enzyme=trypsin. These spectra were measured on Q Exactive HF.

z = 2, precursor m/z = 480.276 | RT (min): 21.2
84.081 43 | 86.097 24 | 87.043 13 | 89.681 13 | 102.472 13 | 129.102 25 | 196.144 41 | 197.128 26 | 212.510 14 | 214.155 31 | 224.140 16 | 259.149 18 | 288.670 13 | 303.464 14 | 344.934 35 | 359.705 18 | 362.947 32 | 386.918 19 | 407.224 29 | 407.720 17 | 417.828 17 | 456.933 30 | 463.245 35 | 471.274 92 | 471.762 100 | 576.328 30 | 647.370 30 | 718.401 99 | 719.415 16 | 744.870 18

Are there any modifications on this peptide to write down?
Yes, it is modified: carbamidomethylation on C6.

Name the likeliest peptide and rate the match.
QLAAIC[Carbamidomethyl]RK (high, 99%)

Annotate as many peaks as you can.
471.762 (p-NH3++); 718.401 (y(6)+); 471.274 (p-H2O++); 84.081 (Imm-K-NH3); 463.245 (y(3)+); 214.155 (a(2)+); 647.370 (y(5)+); 576.328 (y(4)+); 407.224 (b(7)++); 129.102 (y(1)-H2O+); 86.097 (Imm-L/I); 359.705 (y(6)++); 224.140 (b(2)-H2O+); 288.670 (y(4)++)

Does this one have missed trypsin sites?
1, located after R7.

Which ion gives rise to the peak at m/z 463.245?
The peak at m/z 463.245 is assigned to y(3)+, which represents the last 3 residues (CRK), charge 1+.